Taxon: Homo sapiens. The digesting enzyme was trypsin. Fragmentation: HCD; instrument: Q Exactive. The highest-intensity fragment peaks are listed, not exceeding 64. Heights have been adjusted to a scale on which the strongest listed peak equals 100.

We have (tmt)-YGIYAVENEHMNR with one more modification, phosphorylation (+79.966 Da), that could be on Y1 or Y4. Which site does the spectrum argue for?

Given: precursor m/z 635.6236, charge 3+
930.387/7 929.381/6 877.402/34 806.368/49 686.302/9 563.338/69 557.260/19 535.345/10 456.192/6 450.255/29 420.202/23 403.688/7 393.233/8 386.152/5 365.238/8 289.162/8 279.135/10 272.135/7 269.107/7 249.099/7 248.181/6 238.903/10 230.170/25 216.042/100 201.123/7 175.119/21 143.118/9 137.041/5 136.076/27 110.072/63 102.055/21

The ion evidence from b1 at 393.233, b2 at 450.255 and b3 at 563.338 matches a modified Y4 and not a modification on Y1. The modification resides on Y4; written in full, (tmt)-YGIY(ph)AVENEHMNR.

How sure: 0.99
Fragment assignments:
102.055 imm(E)
110.072 imm(H)
136.076 imm(Y)
175.119 y1
216.042 imm(Y(ph))
230.170 tag ion
269.107 internal-HM
272.135 y2-NH3
279.135 y4(2+)
289.162 y2
365.238 a1
393.233 b1
420.202 y3
450.255 b2
456.192 y7-H2O(2+)
535.345 a3
557.260 y4
563.338 b3
686.302 y5
806.368 b4
877.402 b5
929.381 y7
930.387 y7 isotope